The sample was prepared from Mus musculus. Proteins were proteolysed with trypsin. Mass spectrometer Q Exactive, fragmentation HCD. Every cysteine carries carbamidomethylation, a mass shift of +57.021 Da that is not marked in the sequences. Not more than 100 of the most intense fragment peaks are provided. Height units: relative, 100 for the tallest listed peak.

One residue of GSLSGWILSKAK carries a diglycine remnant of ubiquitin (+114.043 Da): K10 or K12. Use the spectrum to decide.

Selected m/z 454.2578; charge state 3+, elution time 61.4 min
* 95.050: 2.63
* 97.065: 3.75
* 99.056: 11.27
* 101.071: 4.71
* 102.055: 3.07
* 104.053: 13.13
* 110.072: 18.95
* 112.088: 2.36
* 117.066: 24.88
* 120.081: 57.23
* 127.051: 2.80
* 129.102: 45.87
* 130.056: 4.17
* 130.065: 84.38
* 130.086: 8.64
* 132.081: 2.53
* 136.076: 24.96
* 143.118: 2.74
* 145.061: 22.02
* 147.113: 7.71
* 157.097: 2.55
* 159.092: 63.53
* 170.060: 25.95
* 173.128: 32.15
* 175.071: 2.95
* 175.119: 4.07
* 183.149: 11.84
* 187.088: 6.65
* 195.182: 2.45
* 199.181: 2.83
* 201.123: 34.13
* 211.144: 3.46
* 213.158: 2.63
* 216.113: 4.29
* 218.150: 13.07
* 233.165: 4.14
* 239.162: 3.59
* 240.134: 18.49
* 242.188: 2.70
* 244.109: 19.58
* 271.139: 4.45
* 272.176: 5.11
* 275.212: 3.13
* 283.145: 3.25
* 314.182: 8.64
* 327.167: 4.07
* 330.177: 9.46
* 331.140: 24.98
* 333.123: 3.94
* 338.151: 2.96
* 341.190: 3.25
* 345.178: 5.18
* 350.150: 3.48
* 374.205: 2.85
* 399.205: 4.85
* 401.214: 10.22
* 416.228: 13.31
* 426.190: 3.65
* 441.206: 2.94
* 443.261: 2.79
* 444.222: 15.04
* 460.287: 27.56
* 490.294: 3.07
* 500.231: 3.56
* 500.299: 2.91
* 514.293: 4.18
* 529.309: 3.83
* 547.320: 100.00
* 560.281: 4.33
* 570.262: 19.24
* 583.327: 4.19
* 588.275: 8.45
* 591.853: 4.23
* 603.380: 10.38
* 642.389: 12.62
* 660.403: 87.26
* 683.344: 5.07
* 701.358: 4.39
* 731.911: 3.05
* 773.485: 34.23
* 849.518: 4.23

K10, not K12, is consistent with y1 at 147.113 and y2 at 218.150. The site turns out to be K10: GSLSGWILSK(gg)AK.

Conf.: 99%
Explained peaks: 547.320 -> y4 | 660.403 -> y5 | 159.092 -> W immonium | 129.102 -> y1-H2O | 773.485 -> y6 | 201.123 -> y2-NH3 | 460.287 -> y3 | 331.140 -> SGW internal | 117.066 -> a2 | 145.061 -> b2 | 244.109 -> GW internal | 570.262 -> b6-H2O | 240.134 -> b3-H2O | 444.222 -> LSGW internal | 218.150 -> y2 | 642.389 -> y5-H2O | 401.214 -> SK(gg)A internal | 330.177 -> SK(gg) internal | 130.086 -> y1-NH3 | 314.182 -> K(gg)A internal | 588.275 -> b6 | 147.113 -> y1 | 345.178 -> b4 | 683.344 -> b7-H2O | 701.358 -> b7 | 560.281 -> a6 | 216.113 -> GW-CO internal | 327.167 -> b4-H2O | 529.309 -> y4-H2O | 127.051 -> b2-H2O | 443.261 -> y3-NH3